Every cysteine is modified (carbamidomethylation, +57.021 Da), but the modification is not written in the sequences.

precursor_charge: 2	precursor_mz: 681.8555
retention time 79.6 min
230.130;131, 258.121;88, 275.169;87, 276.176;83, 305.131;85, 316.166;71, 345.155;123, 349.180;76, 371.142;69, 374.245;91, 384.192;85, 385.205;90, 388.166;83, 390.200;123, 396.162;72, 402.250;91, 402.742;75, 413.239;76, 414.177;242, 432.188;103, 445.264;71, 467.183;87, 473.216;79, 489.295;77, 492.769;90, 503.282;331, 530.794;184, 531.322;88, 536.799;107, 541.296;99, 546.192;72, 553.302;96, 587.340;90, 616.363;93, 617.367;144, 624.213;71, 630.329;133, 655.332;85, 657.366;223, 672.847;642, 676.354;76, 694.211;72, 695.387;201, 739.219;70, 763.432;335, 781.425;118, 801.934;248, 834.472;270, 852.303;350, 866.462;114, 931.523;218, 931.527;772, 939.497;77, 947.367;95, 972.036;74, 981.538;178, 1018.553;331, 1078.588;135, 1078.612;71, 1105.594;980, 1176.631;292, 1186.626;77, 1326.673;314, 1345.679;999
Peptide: WASSPAFILDGAK (0.99)
PTMs: none | Molecular formula: C64H95N15O18 | Monoisotopic mass: 1361.6980 Da | Matched intensity: 41% | Bonds covered: 10 of 12 | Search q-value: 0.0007
Fragment matches: 275.169 is y3, 390.200 is y4, 503.282 is y5, 616.363 is y6, 763.432 is y7, 834.472 is y8, 931.523 is y9, 1018.553 is y10, 1105.594 is y11, 553.302 is y11^2, 1176.631 is y12, 258.121 is b2, 345.155 is b3, 432.188 is b4, 414.177 is b4-H2O, 230.130 is a2, 672.847 is prec-H2O^2, 316.166 is internal PAF, 374.245 is internal FIL

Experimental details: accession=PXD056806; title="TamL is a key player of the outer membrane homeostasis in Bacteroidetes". Sampled organism(s): Flavobacterium johnsoniae. The proteins were cleaved with trypsin. The instrument in this experiment was timsTOF Pro.